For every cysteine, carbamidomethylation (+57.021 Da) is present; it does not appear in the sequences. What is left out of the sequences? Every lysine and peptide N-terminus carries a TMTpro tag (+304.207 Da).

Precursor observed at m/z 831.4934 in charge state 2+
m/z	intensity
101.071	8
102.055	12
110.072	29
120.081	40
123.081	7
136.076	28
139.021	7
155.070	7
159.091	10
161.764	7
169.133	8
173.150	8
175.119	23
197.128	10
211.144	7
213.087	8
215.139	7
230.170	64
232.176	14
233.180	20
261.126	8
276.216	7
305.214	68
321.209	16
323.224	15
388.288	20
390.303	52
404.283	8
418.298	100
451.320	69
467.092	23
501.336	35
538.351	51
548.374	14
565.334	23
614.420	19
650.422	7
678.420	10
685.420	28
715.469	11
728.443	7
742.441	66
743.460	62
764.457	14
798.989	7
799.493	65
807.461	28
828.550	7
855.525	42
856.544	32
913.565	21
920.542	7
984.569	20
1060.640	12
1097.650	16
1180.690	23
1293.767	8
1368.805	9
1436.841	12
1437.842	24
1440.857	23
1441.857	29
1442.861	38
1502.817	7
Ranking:
1) LM[Oxidation]LELGFSK | 0.99
Calculated monoisotopic mass: 1660.9719 Da
Mass error: +0.2 ppm
Share of listed intensity explained: 61%
Backbone bonds with an ion: 8 of 8
Protein: Ribonucleoside-diphosphate reductase subunit M2 (RRM2, P31350)
Location: 331-339
Neutral mass: 1660.972 Da
Residues the ladder does not order: none
Interpreted peaks:
101.071	8	?
102.055	12	imm(E)
110.072	29	?
120.081	40	imm(F)
123.081	7	?
136.076	28	?
139.021	7	?
155.070	7	?
159.091	10	?
161.764	7	?
169.133	8	?
173.150	8	?
175.119	23	?
197.128	10	?
211.144	7	?
213.087	8	?
215.139	7	?
230.170	64	?
232.176	14	?
233.180	20	?
261.126	8	?
276.216	7	?
305.214	68	intact tag
321.209	16	?
323.224	15	?
388.288	20	?
390.303	52	a1+
404.283	8	?
418.298	100	b1+
451.320	69	y1+
467.092	23	?
501.336	35	b2-CH4SO+
538.351	51	y2+
548.374	14	?
565.334	23	b2+
614.420	19	b3-CH4SO+
650.422	7	a3+
678.420	10	b3+
685.420	28	y3+
715.469	11	?
728.443	7	?
742.441	66	y4+
743.460	62	b4-CH4SO+
764.457	14	?
798.989	7	?
799.493	65	precursor-CH4SO++
807.461	28	b4+
828.550	7	?
855.525	42	y5+
856.544	32	b5-CH4SO+
913.565	21	b6-CH4SO+
920.542	7	b5+
984.569	20	y6+
1060.640	12	b7-CH4SO+
1097.650	16	y7+
1180.690	23	y8-CH4SO+
1293.767	8	?
1368.805	9	?
1436.841	12	?
1437.842	24	?
1440.857	23	?
1441.857	29	?
1442.861	38	?
1502.817	7	?

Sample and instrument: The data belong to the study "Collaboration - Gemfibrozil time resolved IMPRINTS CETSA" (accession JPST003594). The analysed material came from Homo sapiens. enzyme=trypsin. Fragmentation was carried out by HCD, with Q Exactive as the instrument.